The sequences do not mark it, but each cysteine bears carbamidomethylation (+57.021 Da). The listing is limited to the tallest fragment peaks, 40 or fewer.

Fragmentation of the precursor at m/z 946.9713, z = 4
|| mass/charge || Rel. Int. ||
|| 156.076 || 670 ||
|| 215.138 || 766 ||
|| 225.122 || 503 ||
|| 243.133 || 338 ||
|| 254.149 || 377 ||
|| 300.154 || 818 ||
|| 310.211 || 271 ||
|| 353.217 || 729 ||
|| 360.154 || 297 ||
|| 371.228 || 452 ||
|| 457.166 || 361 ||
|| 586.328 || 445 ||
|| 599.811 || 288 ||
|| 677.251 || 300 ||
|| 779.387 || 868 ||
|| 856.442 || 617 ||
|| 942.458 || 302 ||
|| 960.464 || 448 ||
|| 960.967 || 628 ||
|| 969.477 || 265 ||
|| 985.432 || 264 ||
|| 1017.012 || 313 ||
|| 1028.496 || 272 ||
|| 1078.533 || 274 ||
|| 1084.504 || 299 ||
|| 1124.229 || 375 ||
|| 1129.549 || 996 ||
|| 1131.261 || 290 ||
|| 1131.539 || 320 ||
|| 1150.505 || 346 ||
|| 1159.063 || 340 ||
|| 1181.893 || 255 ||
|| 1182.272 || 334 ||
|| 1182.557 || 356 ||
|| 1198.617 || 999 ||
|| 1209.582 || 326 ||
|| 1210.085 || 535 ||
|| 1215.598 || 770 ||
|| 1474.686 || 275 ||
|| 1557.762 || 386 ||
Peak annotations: {"y1": 156.08, "a2": 215.14, "b2-H2O": 225.12, "b2": 243.13, "internal GVP": 254.15, "b3": 300.15, "internal VPI": 310.21, "y16++": 942.46, "y18++": 1028.50, "y30+++": 1129.55, "y22++": 1209.58, "y22++ iso1": 1210.09}
Best match: ELGVPIVMHDYLTGGFTANTSLAHYCRDNGLLLH
Estimated probability: 60%
Alternative assignments: none

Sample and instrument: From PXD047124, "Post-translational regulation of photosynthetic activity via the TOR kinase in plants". Species sampled: Nicotiana benthamiana. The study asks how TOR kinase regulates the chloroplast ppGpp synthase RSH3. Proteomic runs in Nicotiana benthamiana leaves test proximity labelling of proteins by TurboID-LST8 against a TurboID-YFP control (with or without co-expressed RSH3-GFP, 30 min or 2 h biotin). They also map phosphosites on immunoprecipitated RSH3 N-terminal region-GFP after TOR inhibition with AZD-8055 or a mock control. Sample conditions: material: leaf; treatment: vehicle (DMSO). Enzyme: trypsin. The spectra come from Q Exactive, and fragmentation was by HCD.